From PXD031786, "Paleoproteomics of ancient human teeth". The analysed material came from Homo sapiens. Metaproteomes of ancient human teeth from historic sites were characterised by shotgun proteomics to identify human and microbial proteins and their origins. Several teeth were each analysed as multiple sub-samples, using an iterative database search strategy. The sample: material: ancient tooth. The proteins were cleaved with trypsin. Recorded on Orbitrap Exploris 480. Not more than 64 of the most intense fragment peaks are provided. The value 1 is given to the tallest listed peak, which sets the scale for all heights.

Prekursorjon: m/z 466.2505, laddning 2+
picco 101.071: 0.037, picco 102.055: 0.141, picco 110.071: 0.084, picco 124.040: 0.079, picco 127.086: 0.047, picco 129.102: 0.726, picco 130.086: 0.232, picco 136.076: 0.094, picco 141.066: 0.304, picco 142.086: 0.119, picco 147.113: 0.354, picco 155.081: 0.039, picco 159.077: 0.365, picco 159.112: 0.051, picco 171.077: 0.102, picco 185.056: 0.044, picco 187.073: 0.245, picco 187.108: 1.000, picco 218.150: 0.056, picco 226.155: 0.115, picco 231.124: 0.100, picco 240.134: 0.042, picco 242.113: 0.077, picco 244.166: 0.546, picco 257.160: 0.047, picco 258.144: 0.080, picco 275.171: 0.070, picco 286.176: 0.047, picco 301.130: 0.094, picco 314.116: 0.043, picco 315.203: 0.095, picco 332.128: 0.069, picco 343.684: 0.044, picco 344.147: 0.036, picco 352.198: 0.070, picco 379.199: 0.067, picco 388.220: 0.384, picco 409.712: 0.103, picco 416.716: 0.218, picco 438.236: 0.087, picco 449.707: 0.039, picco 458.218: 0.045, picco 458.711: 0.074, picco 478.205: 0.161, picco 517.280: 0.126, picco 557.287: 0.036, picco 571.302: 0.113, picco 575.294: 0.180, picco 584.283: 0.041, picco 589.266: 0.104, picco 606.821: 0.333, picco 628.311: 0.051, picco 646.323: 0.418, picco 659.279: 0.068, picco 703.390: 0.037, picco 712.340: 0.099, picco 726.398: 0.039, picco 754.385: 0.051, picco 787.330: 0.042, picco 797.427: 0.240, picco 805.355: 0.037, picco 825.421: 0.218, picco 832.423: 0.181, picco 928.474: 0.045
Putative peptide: VK(+58.01)EAMAPK - 75%; other - 25%
Precursor neutral mass: 930.486 Da
Labelled peaks:
y1-H2O: 129.102
y2: 244.166
y6: 646.323
y1: 147.113
y1-NH3: 130.086
y7++: 416.716
y7: 832.423
Imm-E: 102.055
y5: 517.280
y2-H2O: 226.155
y3: 315.203
internal EAM: 332.128
y6-H2O: 628.311
b2: 286.176
internal EAM-H2O: 314.116